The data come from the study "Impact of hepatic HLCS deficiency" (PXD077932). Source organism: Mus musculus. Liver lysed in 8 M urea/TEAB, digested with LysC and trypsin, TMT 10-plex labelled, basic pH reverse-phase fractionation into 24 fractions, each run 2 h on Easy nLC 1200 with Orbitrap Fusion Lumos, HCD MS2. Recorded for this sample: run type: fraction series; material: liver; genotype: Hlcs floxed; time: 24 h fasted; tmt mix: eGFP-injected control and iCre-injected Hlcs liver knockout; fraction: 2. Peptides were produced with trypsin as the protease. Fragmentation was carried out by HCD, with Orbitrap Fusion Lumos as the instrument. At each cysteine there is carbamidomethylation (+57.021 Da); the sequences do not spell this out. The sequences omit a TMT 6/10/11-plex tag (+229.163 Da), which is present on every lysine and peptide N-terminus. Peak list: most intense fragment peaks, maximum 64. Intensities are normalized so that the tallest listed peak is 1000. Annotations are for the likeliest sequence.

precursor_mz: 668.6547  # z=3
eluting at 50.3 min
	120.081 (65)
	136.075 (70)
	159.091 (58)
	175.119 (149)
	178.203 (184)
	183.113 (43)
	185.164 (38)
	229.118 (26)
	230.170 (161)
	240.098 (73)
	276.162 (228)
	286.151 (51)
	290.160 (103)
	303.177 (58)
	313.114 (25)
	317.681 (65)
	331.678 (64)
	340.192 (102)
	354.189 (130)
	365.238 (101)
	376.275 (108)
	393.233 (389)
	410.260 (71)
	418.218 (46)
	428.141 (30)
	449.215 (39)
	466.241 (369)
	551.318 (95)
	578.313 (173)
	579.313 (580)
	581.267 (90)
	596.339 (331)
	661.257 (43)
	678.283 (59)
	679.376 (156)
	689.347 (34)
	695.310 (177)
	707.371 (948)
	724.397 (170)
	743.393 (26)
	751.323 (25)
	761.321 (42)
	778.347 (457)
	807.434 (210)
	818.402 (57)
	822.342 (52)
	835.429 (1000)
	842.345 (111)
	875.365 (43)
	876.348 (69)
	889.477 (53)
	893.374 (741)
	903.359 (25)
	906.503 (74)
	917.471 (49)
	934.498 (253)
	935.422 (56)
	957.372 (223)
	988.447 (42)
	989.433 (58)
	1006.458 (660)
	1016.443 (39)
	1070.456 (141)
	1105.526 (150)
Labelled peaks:
175.119  y1
303.177  y2
466.241  y3
581.267  y4
695.310  y5
842.345  y6
957.372  y7
1070.456  y8
393.233  b1
579.313  b2
707.371  b3
835.429  b4
934.498  b5
286.151  y2-NH3
449.215  y3-NH3
678.283  y5-NH3
778.347  y6-CH4SO
893.374  y7-CH4SO
1006.458  y8-CH4SO
1105.526  y9-CH4SO
818.402  b4-NH3
917.471  b5-NH3
365.238  a1
551.318  a2
679.376  a3
807.434  a4
906.503  a5
229.118  int ID
136.075  immonium Y
159.091  immonium W
230.170  whole tag
Proposed sequence: YWQQVIDM[+15.9949]NDYQR
Certainty: 99%
Formula: C86[13C]4H131N22[15N]O27S; Share of listed intensity explained: 74%; Bond coverage: 12 of 12; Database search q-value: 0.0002; From protein: UDP-glucose 6-dehydrogenase (Ugdh, O70475); Taxon: Mus musculus